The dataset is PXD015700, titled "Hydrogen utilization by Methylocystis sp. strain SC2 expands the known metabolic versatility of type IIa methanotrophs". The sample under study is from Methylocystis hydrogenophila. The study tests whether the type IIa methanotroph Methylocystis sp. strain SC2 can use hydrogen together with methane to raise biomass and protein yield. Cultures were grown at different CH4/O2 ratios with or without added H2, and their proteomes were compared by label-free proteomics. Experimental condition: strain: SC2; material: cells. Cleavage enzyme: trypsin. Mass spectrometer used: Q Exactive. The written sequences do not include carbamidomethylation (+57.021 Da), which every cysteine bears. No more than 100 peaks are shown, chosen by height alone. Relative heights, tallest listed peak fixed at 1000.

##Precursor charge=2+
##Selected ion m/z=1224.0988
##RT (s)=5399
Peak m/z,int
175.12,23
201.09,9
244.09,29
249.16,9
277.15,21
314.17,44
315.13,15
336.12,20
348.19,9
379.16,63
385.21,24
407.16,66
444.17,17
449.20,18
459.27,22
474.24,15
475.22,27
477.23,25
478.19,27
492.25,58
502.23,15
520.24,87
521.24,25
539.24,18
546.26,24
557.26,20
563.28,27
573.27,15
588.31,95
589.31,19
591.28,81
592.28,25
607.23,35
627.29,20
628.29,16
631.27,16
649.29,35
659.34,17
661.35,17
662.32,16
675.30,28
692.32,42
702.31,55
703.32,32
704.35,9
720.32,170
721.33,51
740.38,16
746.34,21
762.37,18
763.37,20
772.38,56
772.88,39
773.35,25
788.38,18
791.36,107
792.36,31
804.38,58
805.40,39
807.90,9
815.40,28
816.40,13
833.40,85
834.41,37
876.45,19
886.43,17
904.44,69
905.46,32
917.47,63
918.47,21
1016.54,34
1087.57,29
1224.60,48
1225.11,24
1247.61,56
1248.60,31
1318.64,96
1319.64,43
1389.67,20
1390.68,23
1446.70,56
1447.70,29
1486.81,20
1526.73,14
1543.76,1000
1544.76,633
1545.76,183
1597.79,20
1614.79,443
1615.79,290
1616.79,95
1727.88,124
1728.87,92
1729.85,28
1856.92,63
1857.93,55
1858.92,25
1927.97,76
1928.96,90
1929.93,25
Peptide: AGDYIAEIAPGAACAVITDENVAR
Assignment confidence: firm, 99%
Modifications: only the fixed ones; Chemical formula: C104H167N29O37S; Explained intensity: 83%; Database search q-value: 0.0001; Neutral mass: 2446.183 Da
Annotation: 175.12 -> y1, 201.09 -> int(AE), 244.09 -> b3, 249.16 -> int(YI-CO), 277.15 -> int(YI), 314.17 -> int(IAE), 336.12 -> int(GDY), 348.19 -> int(YIA), 379.16 -> a4, 385.21 -> int(AEIA), 407.16 -> b4, 449.20 -> int(GDYI), 459.27 -> y4, 477.23 -> int(YIAE), 492.25 -> a5, 502.23 -> b5-H2O, 520.24 -> b5, 521.24 -> b5 iso1, 573.27 -> b6-H2O, 588.31 -> y5, 589.31 -> y5 iso1, 591.28 -> b6, 592.28 -> b6 iso1, 692.32 -> a7, 702.31 -> b7-H2O, 720.32 -> b7, 721.33 -> b7 iso1, 763.37 -> y15-H2O^2, 772.38 -> y15^2, 772.88 -> y15^2 iso1, 804.38 -> y7, 807.90 -> y16^2, 815.40 -> b8-H2O, 816.40 -> b8-H2O iso1, 833.40 -> b8, 834.41 -> b8 iso1, 876.45 -> a9, 886.43 -> b9-H2O, 904.44 -> b9, 917.47 -> y8, 918.47 -> y8 iso1, 1016.54 -> y9, 1087.57 -> y10, 1247.61 -> y11, 1318.64 -> y12, 1319.64 -> y12 iso1, 1389.67 -> y13, 1390.68 -> y13 iso1, 1446.70 -> y14, 1447.70 -> y14 iso1, 1526.73 -> y15-NH3, 1543.76 -> y15, 1544.76 -> y15 iso1, 1545.76 -> y15 iso2, 1614.79 -> y16, 1615.79 -> y16 iso1, 1616.79 -> y16 iso2, 1727.88 -> y17, 1728.87 -> y17 iso1, 1856.92 -> y18, 1857.93 -> y18 iso1, 1927.97 -> y19